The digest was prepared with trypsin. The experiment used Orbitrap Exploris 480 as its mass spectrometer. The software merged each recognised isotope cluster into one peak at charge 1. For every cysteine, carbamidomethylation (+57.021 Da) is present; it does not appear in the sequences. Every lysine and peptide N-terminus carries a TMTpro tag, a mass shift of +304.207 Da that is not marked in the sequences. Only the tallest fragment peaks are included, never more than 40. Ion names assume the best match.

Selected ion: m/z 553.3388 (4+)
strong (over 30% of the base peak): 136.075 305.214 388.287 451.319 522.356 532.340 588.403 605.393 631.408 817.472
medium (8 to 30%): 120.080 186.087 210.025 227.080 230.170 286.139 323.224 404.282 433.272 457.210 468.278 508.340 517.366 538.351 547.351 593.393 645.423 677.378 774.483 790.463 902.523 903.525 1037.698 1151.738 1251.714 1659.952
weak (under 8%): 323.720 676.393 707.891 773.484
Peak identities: 451.319 (y1+), 508.340 (y2+), 605.393 (y3+), 1037.698 (y4+), 1151.738 (y5+), 790.463 (y9++), 433.272 (b2+), 532.340 (b3+), 631.408 (b4+), 817.472 (b6+), 286.139 (int(VAD)), 547.351 (int(NK)), 676.393 (int(ENK)), 305.214 (cleaved tag)
Candidate: GAVVADIENKPGK (very high)
Modified residues: only the fixed ones | Chemical formula: C80[13C]21H171N19[15N]6O28 | Theoretical neutral mass: 2209.3252 Da | Mass error: +0.4 ppm | Share of listed intensity explained: 49% | Bond coverage: 9 of 12 | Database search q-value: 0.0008 | Measured neutral mass: 2209.326 Da